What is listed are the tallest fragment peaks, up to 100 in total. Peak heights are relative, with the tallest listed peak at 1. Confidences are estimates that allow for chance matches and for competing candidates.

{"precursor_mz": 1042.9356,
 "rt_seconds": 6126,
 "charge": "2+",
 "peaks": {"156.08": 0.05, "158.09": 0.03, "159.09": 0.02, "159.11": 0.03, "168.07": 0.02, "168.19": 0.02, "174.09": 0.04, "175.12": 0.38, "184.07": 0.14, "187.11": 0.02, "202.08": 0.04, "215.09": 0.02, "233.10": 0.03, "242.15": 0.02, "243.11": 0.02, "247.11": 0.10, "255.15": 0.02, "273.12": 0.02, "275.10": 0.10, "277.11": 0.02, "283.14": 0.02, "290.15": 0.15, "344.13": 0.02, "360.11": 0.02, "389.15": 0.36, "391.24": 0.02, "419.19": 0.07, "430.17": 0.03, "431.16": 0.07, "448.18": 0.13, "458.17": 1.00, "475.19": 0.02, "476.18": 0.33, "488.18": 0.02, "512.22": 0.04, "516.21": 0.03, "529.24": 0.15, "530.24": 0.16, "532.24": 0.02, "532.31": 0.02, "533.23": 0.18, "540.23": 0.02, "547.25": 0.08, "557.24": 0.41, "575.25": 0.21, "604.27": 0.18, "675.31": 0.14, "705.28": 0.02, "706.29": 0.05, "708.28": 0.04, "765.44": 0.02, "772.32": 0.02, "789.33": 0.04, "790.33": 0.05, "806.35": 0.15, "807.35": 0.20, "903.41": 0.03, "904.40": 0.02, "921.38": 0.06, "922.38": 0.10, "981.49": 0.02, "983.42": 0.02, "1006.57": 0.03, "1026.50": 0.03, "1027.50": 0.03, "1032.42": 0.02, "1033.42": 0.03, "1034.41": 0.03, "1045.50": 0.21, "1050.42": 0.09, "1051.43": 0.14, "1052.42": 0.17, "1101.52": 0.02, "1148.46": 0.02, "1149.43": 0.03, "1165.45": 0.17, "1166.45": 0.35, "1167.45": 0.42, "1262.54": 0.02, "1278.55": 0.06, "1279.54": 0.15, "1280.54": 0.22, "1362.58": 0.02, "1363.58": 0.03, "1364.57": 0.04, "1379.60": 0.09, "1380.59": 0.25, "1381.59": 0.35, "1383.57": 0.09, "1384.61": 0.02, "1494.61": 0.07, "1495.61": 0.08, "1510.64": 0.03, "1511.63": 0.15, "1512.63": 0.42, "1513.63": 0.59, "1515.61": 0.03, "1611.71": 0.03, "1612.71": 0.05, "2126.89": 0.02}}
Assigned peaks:
175.12  y1
290.15  y2
533.23  y4
604.27  y5
675.31  y6
806.35  y7
921.38  y8
1050.42  y9
1165.45  y10
1278.55  y11
1379.60  y12
1510.64  y13
275.10  b2
389.15  b3
476.18  b4
575.25  b5
706.29  b6
158.09  y1-NH3
273.12  y2-NH3
516.21  y4-NH3
458.17  b4-H2O
557.24  b5-H2O
789.33  b7-H2O
247.11  a2
448.18  a4
547.25  a5
159.11  internal-SV-CO
174.09  internal-NS-CO
184.07  internal-NS-H2O
187.11  internal-SV
202.08  internal-NS
215.09  internal-MT-H2O
233.10  internal-MT
360.11  internal-DED
Potential peptides: {"[-18.0106]-EYNSVMTLDEDMAANEDR": "75%", "another sequence or form": "25%"}
Precursor neutral mass: 2083.857 Da

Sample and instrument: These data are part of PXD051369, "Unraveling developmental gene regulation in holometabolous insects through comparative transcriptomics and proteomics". Taxonomy: Bombyx mori. Experimental condition: material: whole animal; time: egg, freshly laid (white); stage: egg. Proteolysis: trypsin. Note that the data were acquired on Orbitrap Exploris 480 with HCD fragmentation.